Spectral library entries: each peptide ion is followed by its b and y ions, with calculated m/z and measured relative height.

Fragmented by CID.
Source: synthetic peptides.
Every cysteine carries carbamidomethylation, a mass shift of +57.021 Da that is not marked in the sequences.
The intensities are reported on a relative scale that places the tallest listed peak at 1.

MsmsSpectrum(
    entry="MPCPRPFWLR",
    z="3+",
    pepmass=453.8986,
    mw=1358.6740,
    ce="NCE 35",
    mz=[175.119,229.101,288.203,311.179,321.646,359.705,370.173,389.131,437.756,474.282,486.184,486.282,536.746,566.298,593.288,614.824,621.351,642.285,718.404,739.338,874.505],
    intensity=[0.008,0.010,0.004,0.007,0.007,0.006,0.005,0.031,0.052,0.005,0.128,0.128,0.007,0.204,0.010,1.000,0.001,0.011,0.006,0.003,0.001],
    assignment=["y1","b2","y2","y4 2+","b5 2+","y5 2+","b6 2+","b3","y6 2+","y3","b4","y7 2+","b8 2+","y8 2+","b9 2+","y9 2+","y4","b5","y5","b6","y6"]
)

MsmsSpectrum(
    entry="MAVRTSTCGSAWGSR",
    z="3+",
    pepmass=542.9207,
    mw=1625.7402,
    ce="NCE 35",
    mz=[160.090,175.119,203.085,229.631,253.130,262.151,280.155,288.648,302.153,319.172,323.671,332.164,360.675,374.195,440.690,454.210,458.254,482.721,491.214,505.252,526.237,534.730,559.302,561.755,576.289,585.254,646.334,654.795,663.304,663.321,683.306,712.839,720.342,726.822,747.382,748.357,880.373,907.412,964.434,981.421,1051.466,1068.453,1122.503],
    intensity=[0.002,0.141,0.088,0.023,0.053,0.066,0.013,0.081,0.047,0.417,0.037,0.043,0.034,0.055,0.173,0.222,0.144,0.153,0.212,1.000,0.290,0.710,0.034,0.217,0.339,0.060,0.217,0.218,0.377,0.377,0.382,0.868,0.390,0.087,0.152,0.651,0.071,0.058,0.031,0.019,0.029,0.002,0.084],
    assignment=["y3 2+","y1","b2","b4 2+","y4 2+","y2","b5 2+","y5 2+","b3","y3","b6 2+","y6 2+","y7 2+","b7 2+","y8 2+","b8 2+","b4","b9 2+","y9 2+","y4","b10 2+","y10 2+","b5","b11 2+","y5","y11 2+","b6","b12 2+","y12 2+","y6","b13 2+","y13 2+","y7","b14 2+","b7","y14 2+","y8","b8","b9","y9","b10","y10","b11"]
)

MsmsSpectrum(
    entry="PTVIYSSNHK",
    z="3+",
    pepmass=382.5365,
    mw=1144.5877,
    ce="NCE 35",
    mz=[142.589,147.113,199.108,243.127,284.172,286.643,298.176,368.175,398.215,411.260,424.717,474.251,485.247,500.248,524.775,572.279,574.324,661.356,735.342,748.388,848.426,862.430],
    intensity=[0.003,0.059,0.198,0.138,0.040,0.435,0.314,0.400,0.142,1.000,0.247,0.940,0.591,0.160,0.699,0.965,0.324,0.017,0.364,0.002,0.115,0.012],
    assignment=["y2 2+","y1","b2","y4 2+","y2","y5 2+","b3","y6 2+","y3","b4","y7 2+","y8 2+","y4","b9 2+","y9 2+","y5","b5","b6","y6","b7","y7","b8"]
)

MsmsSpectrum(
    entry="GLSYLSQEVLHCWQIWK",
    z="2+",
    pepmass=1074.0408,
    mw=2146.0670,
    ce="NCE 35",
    mz=[333.192,421.208,446.276,534.292,574.335,614.322,621.324,635.332,694.337,749.383,760.414,763.882,787.377,807.398,851.406,863.940,878.425,907.948,920.445,977.494,1000.988,1045.530,1057.504,1090.578,1170.588,1227.637,1269.656,1387.667,1398.699,1526.757,1573.747,1613.789,1701.805,1726.873,1814.889,1889.937,1976.969],
    intensity=[0.174,0.026,0.116,0.053,0.106,0.035,0.033,0.009,0.025,0.035,0.192,0.030,0.044,0.213,0.218,0.096,0.092,0.210,0.607,0.135,0.098,0.061,1.000,0.089,0.636,0.456,0.318,0.187,0.234,0.104,0.176,0.289,0.237,0.055,0.394,0.002,0.001],
    assignment=["y2","b4","y3","b5","y4","b11 2+","b6","y9 2+","b12 2+","b7","y5","y11 2+","b13 2+","y12 2+","b14 2+","y13 2+","b8","b15 2+","y6","b9","b16 2+","y16 2+","y7","b10","y8","b11","y9","b12","y10","y11","b13","y12","b14","y13","b15","y14","y15"]
)

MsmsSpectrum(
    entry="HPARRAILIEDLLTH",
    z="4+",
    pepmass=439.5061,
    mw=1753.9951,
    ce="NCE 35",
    mz=[154.757,156.077,185.608,206.791,230.470,235.119,242.150,257.124,268.165,299.663,305.859,306.156,343.554,345.201,364.185,370.208,386.568,401.743,420.727,424.911,458.285,462.257,462.605,477.269,483.293,500.300,514.827,533.982,539.986,569.329,579.349,598.320,618.358,636.862,647.380,689.395,693.404,725.430,727.362,749.946,840.446],
    intensity=[0.001,0.080,0.019,0.001,0.004,0.001,0.049,0.116,0.004,0.036,0.060,0.060,0.213,0.002,0.124,0.442,1.000,0.012,0.035,0.875,0.247,0.002,0.127,0.001,0.118,0.010,0.214,0.127,0.181,0.008,0.256,0.244,0.001,0.977,0.001,0.001,0.194,0.001,0.049,0.011,0.002],
    assignment=["b4 3+","y1","y3 2+","b5 3+","b6 3+","b2","y4 2+","y2","b7 3+","y5 2+","b8 3+","b3","b9 3+","b6 2+","y6 2+","y3","b10 3+","b7 2+","y7 2+","b11 3+","b8 2+","b4","b12 3+","y8 2+","y4","b13 3+","b9 2+","b14 3+","y14 3+","y10 2+","b10 2+","y5","b5","b11 2+","y11 2+","b6","b12 2+","y12 2+","y6","b13 2+","y7"]
)

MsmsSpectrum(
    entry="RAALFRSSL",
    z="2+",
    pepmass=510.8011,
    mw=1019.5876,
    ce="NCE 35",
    mz=[219.134,228.146,280.171,299.183,305.171,306.166,358.222,397.232,401.738,412.267,432.751,462.267,559.335,609.336,715.436,722.420,793.457,802.468,864.494,889.500],
    intensity=[0.183,0.089,0.016,0.097,0.008,0.013,1.000,0.082,0.552,0.790,0.025,0.156,0.410,0.114,0.018,0.105,0.358,0.045,0.681,0.526],
    assignment=["y2","b2","b5 2+","b3","y5 2+","y3","b6 2+","y7 2+","b7 2+","b4","y8 2+","y4","b5","y5","b6","y6","y7","b7","y8","b8"]
)

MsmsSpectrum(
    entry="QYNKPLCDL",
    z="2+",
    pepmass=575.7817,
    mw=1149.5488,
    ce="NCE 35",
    mz=[247.129,292.129,316.164,372.706,373.199,406.172,407.159,430.221,452.721,510.234,511.752,520.244,534.267,617.296,631.320,744.404,745.391,859.434,904.435,1019.461,1022.498],
    intensity=[0.359,0.108,0.012,0.035,0.005,0.050,0.482,0.074,0.151,0.369,0.030,0.040,0.077,1.000,0.005,0.138,0.405,0.332,0.115,0.015,0.022],
    assignment=["y2","b2","b5 2+","b6 2+","y6 2+","b3","y3","y7 2+","b7 2+","b8 2+","y8 2+","y4","b4","y5","b5","b6","y6","y7","b7","b8","y8"]
)

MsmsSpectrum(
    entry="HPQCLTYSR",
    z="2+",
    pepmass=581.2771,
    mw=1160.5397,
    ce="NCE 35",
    mz=[175.119,235.119,262.108,262.151,363.178,369.174,425.214,450.705,464.221,512.748,526.262,636.292,639.346,737.340,799.377,900.403,927.435,987.435,1024.488],
    intensity=[0.005,0.205,0.003,0.003,0.005,0.003,0.008,0.001,0.006,1.000,0.016,0.004,0.014,0.003,0.115,0.007,0.321,0.008,0.087],
    assignment=["y1","b2","b4 2+","y2","b3","b6 2+","y3","b7 2+","y7 2+","y8 2+","y4","b5","y5","b6","y6","b7","y7","b8","y8"]
)

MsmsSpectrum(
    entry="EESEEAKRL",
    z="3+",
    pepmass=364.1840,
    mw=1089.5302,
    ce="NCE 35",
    mz=[132.102,208.653,244.171,259.092,288.203,308.692,346.124,373.214,416.730,475.167,480.225,481.251,604.210,616.378,675.247],
    intensity=[0.059,0.014,0.082,0.011,0.014,0.392,0.492,0.399,1.000,0.003,0.294,0.465,0.004,0.017,0.005],
    assignment=["y1","y3 2+","y4 2+","b2","y2","y5 2+","b3","y6 2+","y7 2+","b4","b8 2+","y8 2+","b5","y5","b6"]
)

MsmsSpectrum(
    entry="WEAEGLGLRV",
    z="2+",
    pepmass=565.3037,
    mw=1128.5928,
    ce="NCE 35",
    mz=[274.187,316.129,372.224,387.166,387.271,407.743,444.293,472.264,506.764,516.209,557.377,573.230,614.398,686.314,743.336,743.441,814.478,856.420,943.521,1012.521],
    intensity=[0.107,0.410,0.001,0.187,0.187,0.007,0.430,0.012,0.486,0.172,0.306,0.006,0.368,0.138,0.238,0.238,1.000,0.058,0.063,0.004],
    assignment=["y2","b2","y7 2+","b3","y3","y8 2+","y4","y9 2+","b9 2+","b4","y5","b5","y6","b6","b7","y7","y8","b8","y9","b9"]
)

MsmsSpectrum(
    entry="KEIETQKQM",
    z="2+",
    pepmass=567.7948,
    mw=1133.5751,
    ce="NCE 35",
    mz=[258.145,278.117,318.163,365.193,371.229,406.212,429.240,493.269,500.271,534.270,601.319,635.318,729.378,764.361,857.473,877.445,985.531,1006.487],
    intensity=[0.083,0.137,0.003,0.003,0.137,0.179,0.037,0.658,0.174,0.122,0.078,0.236,0.233,0.175,1.000,0.350,0.021,0.305],
    assignment=["b2","y2","y5 2+","b6 2+","b3","y3","b7 2+","b8 2+","b4","y4","b5","y5","b6","y6","b7","y7","b8","y8"]
)